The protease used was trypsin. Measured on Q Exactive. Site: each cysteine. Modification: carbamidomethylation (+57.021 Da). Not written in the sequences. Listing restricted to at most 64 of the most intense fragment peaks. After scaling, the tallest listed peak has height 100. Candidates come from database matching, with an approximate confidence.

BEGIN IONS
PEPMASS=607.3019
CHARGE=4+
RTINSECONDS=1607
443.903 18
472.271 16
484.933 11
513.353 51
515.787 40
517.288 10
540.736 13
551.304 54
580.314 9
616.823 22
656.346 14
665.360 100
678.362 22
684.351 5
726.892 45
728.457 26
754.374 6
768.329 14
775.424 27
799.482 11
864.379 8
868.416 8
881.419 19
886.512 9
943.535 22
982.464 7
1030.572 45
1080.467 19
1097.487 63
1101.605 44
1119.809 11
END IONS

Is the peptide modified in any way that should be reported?
No.

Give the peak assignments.
513.353 -> y4 | 799.482 -> y7 | 886.512 -> y8 | 943.535 -> y9 | 472.271 -> y9^2 | 1030.572 -> y10 | 515.787 -> y10^2 | 1101.605 -> y11 | 551.304 -> y11^2 | 616.823 -> y12^2 | 665.360 -> y13^2 | 443.903 -> y13^3 | 580.314 -> b5 | 754.374 -> b7 | 868.416 -> b8 | 982.464 -> b9 | 1097.487 -> b10 | 656.346 -> y13-18^2 | 1080.467 -> b10-17 | 540.736 -> b10-17^2

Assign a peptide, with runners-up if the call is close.
SEILHSSNNDPMASGSASQPLKR (secure)

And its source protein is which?
H15 domain-containing protein (C24_LOCUS13037, A0A5S9XER3), residues 157 to 179; number of other genes with the same peptide: 3.

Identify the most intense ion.
Assignment for m/z 665.360: y13^2, i.e. the last 13 residues (PMASGSASQPLKR), charge 2+.

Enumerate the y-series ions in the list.
y4, y7, y8, y9, y10, y11, y12 and y13.